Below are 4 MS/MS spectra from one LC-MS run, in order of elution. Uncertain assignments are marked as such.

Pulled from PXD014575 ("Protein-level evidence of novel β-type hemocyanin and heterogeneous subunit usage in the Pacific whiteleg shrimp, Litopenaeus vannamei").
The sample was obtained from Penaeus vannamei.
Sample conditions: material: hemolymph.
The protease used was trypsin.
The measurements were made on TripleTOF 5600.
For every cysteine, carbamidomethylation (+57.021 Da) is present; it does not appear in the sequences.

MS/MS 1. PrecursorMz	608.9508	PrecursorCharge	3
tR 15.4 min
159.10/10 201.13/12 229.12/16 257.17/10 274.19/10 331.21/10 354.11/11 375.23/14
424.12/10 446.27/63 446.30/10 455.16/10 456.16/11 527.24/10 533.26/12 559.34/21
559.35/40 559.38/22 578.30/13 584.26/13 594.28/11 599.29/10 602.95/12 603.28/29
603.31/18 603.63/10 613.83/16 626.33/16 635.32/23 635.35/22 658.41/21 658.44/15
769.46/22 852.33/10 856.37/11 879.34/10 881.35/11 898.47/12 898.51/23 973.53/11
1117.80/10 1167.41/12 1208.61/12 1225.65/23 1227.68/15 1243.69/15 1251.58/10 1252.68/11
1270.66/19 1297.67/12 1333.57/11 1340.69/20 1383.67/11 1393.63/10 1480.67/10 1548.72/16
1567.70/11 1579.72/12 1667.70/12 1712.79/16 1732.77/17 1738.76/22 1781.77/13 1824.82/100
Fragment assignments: {"603.28": "parent-17^3", "559.34": "y4", "584.26": "b7-18", "201.13": "b2", "602.95": "parent-18^3", "1567.70": "y14", "1480.67": "y13", "274.19": "y2"}
Peptide: LSGSEGAMADAFEERVR
Probability correct: 45%

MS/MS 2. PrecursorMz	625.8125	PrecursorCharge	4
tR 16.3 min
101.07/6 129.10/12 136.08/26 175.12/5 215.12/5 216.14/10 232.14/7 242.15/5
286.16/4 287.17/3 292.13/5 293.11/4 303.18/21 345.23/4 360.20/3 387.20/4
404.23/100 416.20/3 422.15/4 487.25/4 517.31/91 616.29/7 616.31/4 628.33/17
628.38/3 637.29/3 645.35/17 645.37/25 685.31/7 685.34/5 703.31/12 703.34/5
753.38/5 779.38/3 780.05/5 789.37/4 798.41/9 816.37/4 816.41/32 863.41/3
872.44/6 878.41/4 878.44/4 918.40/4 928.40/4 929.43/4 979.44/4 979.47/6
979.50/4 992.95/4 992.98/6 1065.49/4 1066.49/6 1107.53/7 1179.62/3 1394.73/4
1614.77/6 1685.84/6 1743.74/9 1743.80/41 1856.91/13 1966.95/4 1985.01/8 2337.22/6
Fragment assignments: -
Peptide: not identified

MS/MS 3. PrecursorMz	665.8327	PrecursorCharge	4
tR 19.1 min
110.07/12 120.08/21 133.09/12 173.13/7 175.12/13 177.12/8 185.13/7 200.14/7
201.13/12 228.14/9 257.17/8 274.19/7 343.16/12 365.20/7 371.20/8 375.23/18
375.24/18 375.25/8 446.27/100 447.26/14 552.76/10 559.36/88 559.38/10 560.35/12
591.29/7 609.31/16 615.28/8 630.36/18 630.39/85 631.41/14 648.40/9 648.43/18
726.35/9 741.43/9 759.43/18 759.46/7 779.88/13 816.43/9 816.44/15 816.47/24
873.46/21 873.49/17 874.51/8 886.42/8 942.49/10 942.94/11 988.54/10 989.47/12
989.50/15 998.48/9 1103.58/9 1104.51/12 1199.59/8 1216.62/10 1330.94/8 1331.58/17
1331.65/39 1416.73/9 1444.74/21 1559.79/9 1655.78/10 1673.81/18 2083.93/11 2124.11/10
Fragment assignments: -
Peptide: unknown

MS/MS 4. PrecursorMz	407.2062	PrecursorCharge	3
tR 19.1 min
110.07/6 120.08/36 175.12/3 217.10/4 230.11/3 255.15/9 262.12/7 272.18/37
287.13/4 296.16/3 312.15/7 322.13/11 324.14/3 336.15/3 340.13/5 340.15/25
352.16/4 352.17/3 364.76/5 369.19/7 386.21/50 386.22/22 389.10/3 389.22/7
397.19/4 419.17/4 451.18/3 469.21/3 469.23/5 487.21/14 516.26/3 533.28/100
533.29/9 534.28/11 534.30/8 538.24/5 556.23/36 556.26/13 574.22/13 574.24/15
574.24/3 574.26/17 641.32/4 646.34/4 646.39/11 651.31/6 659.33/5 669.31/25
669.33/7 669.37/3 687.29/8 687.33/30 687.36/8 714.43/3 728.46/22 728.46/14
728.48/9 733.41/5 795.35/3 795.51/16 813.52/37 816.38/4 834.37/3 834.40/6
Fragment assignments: -
Peptide: unassigned